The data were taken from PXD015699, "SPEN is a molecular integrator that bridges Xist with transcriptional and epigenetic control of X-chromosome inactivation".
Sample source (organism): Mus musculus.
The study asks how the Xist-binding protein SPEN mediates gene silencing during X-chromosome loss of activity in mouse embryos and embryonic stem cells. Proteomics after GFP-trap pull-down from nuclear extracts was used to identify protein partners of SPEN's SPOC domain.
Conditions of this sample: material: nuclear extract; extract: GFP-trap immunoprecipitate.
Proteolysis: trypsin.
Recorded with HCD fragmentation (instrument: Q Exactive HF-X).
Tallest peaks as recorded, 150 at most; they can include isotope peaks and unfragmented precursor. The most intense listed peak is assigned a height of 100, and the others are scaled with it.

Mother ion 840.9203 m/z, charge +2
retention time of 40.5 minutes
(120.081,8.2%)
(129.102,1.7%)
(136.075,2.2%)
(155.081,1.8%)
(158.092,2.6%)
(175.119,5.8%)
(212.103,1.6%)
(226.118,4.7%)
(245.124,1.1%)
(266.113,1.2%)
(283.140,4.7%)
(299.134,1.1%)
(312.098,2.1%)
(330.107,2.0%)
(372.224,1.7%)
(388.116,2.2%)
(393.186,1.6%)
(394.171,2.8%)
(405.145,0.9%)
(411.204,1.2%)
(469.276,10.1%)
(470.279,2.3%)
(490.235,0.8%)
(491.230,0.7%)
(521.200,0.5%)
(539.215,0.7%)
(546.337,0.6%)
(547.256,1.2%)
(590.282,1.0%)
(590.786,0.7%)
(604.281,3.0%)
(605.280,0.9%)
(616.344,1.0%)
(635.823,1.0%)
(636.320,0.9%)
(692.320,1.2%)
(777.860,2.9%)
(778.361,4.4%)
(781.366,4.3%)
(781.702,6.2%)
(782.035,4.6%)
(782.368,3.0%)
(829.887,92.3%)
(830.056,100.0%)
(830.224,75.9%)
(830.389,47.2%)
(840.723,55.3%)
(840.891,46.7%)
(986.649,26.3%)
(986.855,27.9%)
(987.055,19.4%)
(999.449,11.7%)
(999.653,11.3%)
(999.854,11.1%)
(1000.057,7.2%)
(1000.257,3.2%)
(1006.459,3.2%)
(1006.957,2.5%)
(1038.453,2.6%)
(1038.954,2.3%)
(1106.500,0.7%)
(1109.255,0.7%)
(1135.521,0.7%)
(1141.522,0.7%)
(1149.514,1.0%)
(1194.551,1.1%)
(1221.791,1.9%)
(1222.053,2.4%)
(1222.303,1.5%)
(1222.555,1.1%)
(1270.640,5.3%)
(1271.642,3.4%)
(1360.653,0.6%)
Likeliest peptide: QGPQPSNPTASFPPQK (confidence 90%)
Calculated monoisotopic mass: 1679.8267 Da; Precursor mass error: -0.4 ppm; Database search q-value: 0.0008; Protein match: Mitotic deacetylase associated SANT domain protein (Mideas, E9Q2I4); Protein positions: 235-250
Fragment annotation: y4+ (469.28), imm. F (120.08), y12+ (1270.64), b3+ (283.14), y12+ M+1 (1271.64), b4-NH3+ (394.17), a2+ (158.09), y4+ M+1 (470.28), y3+ (372.22), y1-H2O+ (129.10), b4-H2O+ (393.19), b3-NH3+ (266.11), b12-H2O+ (1194.55), y12++ (635.82), y5+ (616.34), y12++ M+1 (636.32), b5-H2O+ (490.24)